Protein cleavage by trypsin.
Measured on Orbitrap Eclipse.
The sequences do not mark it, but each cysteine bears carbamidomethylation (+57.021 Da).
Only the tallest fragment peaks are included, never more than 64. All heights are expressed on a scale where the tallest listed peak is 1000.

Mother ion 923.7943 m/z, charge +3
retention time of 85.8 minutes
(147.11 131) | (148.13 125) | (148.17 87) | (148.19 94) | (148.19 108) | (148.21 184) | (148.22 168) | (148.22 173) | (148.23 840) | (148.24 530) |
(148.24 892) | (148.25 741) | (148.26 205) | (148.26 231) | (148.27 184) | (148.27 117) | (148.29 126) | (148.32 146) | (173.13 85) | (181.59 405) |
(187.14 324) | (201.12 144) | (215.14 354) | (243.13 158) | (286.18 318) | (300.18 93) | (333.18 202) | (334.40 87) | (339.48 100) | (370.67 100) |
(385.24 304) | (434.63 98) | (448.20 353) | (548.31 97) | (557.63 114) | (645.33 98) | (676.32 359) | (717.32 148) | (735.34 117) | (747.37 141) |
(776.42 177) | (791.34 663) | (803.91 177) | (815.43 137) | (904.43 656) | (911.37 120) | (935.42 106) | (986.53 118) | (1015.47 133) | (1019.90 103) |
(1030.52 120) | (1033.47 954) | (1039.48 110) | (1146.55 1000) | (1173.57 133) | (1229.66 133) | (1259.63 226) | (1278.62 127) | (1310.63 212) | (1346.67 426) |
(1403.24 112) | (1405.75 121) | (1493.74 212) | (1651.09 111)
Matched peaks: 147.11 y1 | 333.18 y3 | 448.20 y4 | 676.32 y6 | 791.34 y7 | 904.43 y8 | 1033.47 y9 | 1146.55 y10 | 1259.63 y11 | 1346.67 y12 | 215.14 b2 | 286.18 b3 | 385.24 b4 | 548.31 b5 | 776.42 b7 | 1310.63 b13 | 1015.47 y9-H2O | 645.33 b6-H2O | 815.43 b8-H2O | 1030.52 b11-H2O | 187.14 a2 | 173.13 IS-CO internal | 201.12 IS internal | 243.13 IE internal
Top candidate: TIAVYDLGGGTFDISIIEIDEVDGEK, probability 99%
Mods: none
Chemical formula: C123H193N27O45
Monoisotopic mass: 2768.3644 Da
Precursor error: -1.2 ppm
Share of listed intensity explained: 49%
Bond coverage: 16 of 25
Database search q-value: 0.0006
Neutral mass: 2768.361 Da